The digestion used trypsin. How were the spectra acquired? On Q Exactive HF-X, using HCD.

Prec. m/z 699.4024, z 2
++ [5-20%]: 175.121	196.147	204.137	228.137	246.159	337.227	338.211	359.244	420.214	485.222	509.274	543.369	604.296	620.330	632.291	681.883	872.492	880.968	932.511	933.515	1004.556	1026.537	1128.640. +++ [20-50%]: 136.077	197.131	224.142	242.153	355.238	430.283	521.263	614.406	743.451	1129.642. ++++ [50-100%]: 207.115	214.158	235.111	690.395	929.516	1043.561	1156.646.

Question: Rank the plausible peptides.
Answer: QLLNGEEALALAR
Posterior probability: 0.99

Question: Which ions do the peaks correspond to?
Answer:
175.121: y_1
214.158: a_2
224.142: b_2-H2O
228.137: internal-LN
242.153: b_2
246.159: y_2
337.227: b_3-H2O
338.211: b_3-NH3
355.238: b_3
359.244: y_3
430.283: y_4
509.274: b_5-NH3
543.369: y_5
614.406: y_6
690.395: p-H2O++
743.451: y_7
872.492: y_8
929.516: y_9
1026.537: y_10-NH3
1043.561: y_10
1156.646: y_11

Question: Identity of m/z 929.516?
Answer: m/z 929.516, ion y_9, the last 9 residues (GEEALALAR), charge 1+.